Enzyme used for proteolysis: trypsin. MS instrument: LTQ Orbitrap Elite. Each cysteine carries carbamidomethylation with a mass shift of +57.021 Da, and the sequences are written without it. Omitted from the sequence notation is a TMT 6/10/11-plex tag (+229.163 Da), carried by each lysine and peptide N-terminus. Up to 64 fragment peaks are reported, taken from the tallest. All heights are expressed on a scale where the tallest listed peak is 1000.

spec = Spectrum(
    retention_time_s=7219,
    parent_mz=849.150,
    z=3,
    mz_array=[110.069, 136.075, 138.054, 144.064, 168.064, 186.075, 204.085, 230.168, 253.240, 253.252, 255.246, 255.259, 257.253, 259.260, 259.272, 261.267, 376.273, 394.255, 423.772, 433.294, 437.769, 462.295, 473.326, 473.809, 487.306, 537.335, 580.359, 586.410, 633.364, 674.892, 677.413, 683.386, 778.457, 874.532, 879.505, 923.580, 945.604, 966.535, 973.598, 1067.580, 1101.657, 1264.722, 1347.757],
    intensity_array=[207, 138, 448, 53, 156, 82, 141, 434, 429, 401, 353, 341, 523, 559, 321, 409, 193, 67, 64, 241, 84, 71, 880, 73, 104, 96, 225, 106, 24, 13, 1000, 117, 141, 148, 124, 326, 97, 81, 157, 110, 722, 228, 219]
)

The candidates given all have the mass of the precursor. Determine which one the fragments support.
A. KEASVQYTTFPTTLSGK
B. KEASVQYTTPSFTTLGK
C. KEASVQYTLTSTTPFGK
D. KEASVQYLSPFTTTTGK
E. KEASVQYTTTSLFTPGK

C.

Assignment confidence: near certain, 99%
Peaks accounted for:
- 376.273: y1+
- 433.294: y2+
- 580.359: y3+
- 677.413: y4+
- 778.457: y5+
- 879.505: y6+
- 966.535: y7+
- 1067.580: y8+
- 394.255: b3++
- 874.532: b4+
- 437.769: b4++
- 973.598: b5+
- 487.306: b5++
- 1101.657: b6+
- 1264.722: b7+
- 683.386: b8++
- 1347.757: b8-H2O+
- 945.604: a5+
- 136.075: imm. Y
- 230.168: intact tag